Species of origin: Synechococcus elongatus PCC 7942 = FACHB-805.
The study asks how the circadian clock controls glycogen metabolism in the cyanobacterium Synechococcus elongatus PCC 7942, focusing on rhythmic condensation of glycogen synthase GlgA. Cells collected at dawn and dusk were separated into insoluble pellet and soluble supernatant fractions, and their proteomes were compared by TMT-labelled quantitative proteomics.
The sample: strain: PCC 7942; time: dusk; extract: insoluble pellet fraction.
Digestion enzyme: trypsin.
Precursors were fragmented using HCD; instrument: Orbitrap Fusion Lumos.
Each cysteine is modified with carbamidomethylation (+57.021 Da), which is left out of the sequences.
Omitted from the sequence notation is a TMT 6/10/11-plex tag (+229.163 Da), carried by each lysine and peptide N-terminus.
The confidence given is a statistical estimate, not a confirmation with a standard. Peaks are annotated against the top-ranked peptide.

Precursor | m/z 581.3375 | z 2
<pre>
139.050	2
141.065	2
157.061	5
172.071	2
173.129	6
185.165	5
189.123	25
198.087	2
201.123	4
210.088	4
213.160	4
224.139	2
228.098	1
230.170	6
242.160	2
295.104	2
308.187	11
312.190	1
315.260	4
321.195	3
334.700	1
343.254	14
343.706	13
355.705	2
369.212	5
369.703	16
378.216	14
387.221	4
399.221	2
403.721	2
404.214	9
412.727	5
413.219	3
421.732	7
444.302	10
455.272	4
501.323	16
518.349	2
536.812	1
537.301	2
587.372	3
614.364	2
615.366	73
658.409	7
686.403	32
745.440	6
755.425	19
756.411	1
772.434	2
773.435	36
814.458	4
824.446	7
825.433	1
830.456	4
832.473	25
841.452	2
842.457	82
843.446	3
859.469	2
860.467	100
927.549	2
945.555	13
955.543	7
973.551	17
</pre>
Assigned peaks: {"189.123": "y2", "343.254": "b1", "444.302": "b2", "501.323": "b3", "615.366": "b4", "686.403": "b5", "773.435": "b6", "860.467": "b7", "973.551": "b8", "755.425": "b6-H2O", "756.411": "b6-NH3", "842.457": "b7-H2O", "843.446": "b7-NH3", "955.543": "b8-H2O", "315.260": "a1", "587.372": "a4", "658.409": "a5", "745.440": "a6", "832.473": "a7", "945.555": "a8", "172.071": "int GN", "173.129": "int SI-CO", "185.165": "int IV-CO", "201.123": "int SI", "213.160": "int IV", "387.221": "int SSIV", "230.170": "intact tag"}
Putative peptide: ITGNASSIVA - secure
Elemental formula: C47[13C]4H89N12[15N]O17; Calculated mass: 1160.6604 Da; Precursor mass error: +0.0 ppm; Bond coverage: 8 of 9; Measured neutral mass: 1160.660 Da; Specificity: one end was not made by the enzyme; Order taken from the database: V9-A10